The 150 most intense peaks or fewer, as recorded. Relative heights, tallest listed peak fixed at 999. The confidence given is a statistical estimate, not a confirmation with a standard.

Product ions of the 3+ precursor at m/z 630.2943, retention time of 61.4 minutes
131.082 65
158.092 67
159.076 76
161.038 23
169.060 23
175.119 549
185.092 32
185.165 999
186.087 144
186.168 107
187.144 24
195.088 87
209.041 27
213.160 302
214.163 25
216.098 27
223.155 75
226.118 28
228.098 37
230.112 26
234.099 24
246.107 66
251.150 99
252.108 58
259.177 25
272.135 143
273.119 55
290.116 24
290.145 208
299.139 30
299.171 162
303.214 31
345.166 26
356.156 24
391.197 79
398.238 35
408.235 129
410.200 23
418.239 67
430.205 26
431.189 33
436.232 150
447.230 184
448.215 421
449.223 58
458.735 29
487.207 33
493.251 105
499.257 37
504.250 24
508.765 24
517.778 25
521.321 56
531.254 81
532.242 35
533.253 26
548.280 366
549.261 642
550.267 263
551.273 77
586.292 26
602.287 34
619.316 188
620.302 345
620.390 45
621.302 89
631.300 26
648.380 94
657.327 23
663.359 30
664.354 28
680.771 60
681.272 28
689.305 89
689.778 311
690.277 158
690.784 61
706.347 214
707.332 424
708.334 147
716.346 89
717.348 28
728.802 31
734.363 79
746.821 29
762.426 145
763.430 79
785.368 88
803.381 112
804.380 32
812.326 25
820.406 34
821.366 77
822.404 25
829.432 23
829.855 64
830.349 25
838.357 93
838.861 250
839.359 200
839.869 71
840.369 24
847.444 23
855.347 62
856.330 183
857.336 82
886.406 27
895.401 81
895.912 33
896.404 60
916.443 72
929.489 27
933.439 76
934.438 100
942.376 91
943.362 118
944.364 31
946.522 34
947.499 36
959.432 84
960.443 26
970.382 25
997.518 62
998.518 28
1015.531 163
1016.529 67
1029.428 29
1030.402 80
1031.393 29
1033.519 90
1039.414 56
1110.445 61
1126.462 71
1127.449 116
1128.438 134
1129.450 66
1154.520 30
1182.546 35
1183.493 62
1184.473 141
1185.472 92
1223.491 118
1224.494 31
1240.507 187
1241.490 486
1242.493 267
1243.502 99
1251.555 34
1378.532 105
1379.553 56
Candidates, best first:
- VLGQLHGGPSSC[+45.9877]SATGTN[+0.9840]R (99%)
Mods: methylthio (MMTS) blocking on C12 and deamidation on N18 | Formula: C75H125N25O28S2 | Mass error: +2.3 ppm | Intensity explained: 68% | Cleavages seen: 17 of 18 | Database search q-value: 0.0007 | Protein match: Protease 1 (P15636) | Location: 410-428 | Precursor neutral mass: 1887.861 Da | Residues the ladder does not order: G3-Q4
Assignments: 185.165: a(2) | 549.261: y(5) | 175.119: y(1) | 1241.490: y(13) | 707.332: y(7) | 448.215: y(4) | 620.302: y(6) | 689.778: y(14)^2 | 213.160: b(2) | 1242.493: y(13) iso1 | 550.267: y(5) iso1 | 838.861: y(17)^2 | 290.145: y(2) | 839.359: y(17)^2 iso1 | 856.330: y(8) | 1015.531: b(11)-H2O | 299.171: LGQ internal | 690.277: y(14)^2 iso1 | 436.232: GQLH internal | 708.334: y(7) iso1 | 762.426: b(8) | 186.087: GQ internal | 272.135: y(2)-H2O | 1184.473: y(12) | 1223.491: y(13)-H2O | 943.362: y(9) | 1127.449: y(11) | 186.168: a(2) iso1 | 1378.532: y(14) | 1243.502: y(13) iso2 | 251.150: LH internal | 648.380: b(6) | 1185.472: y(12) iso1 | 621.302: y(6) iso1 | 195.088: HG internal | 857.336: y(8) iso1 | 895.401: y(18)^2 | 531.254: y(5)-H2O | 1030.402: y(10) | 763.430: b(8) iso1 | 391.197: y(3) | 551.273: y(5) iso2 | 159.076: SA internal | 223.155: LH-CO internal | 158.092: y(1)-NH3 | 1016.529: b(11)-H2O iso1 | 131.082: SA-CO internal | 829.855: y(17)-H2O^2 | 690.784: y(14)^2 iso2 | 680.771: y(14)-H2O^2 | 252.108: HGG internal | 273.119: y(2)-NH3 | 620.390: a(6) | 532.242: y(5)-NH3 | 1182.546: b(12) | 398.238: b(4) | 1251.555: b(13)-H2O | 946.522: b(10) | 602.287: y(6)-H2O | 431.189: y(4)-NH3 | 185.092: PS internal | 1224.494: y(13)-H2O iso1 | 944.364: y(9) iso1 | 681.272: y(14)-H2O^2 iso1 | 886.406: y(18)-H2O^2 | 929.489: b(10)-NH3 | 216.098: y(4)-NH3^2 | 230.112: ATG internal | 345.166: y(7)-H2O^2 | 430.205: y(4)-H2O | 830.349: y(17)-H2O^2 iso1 | 214.163: b(2) iso1 | 508.765: b(11)-NH3^2

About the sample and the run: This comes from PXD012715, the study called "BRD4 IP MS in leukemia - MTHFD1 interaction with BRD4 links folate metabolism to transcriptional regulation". Taxonomy: Homo sapiens. Sample conditions: material: nuclear extract of leukemia cells; extract: BRD4 immunopurification, on-bead digest. Digestion protease: trypsin. Fragmentation by HCD; spectra measured on Q Exactive.